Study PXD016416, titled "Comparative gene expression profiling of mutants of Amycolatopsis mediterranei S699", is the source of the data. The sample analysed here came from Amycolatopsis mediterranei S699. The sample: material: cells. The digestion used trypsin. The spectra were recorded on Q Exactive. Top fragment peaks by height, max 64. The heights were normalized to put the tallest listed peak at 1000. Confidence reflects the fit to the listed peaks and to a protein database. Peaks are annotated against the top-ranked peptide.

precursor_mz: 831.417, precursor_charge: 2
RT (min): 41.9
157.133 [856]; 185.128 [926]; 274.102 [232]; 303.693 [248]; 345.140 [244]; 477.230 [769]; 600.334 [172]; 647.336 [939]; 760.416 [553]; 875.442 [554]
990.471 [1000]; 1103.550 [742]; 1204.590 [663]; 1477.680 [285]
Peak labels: 477.23 y4; 647.34 y6; 760.42 y7; 875.44 y8; 990.47 y9; 1103.55 y10; 1204.59 y11; 1477.68 y14; 185.13 b2; 157.13 a2; 274.10 internal-SGE; 345.14 internal-ASGE
Rank 1: IASGETLDDLGLSQDK
Probability correct: 99%
Cleavages seen: 8 of 15; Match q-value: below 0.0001; Source protein: Pyruvate carboxylase (RAM_08940, A0A9R0NT92); Protein's organism: Amycolatopsis mediterranei; Stretches of unproven order: I1-A2, S3-E5, G11-L12, S13-K16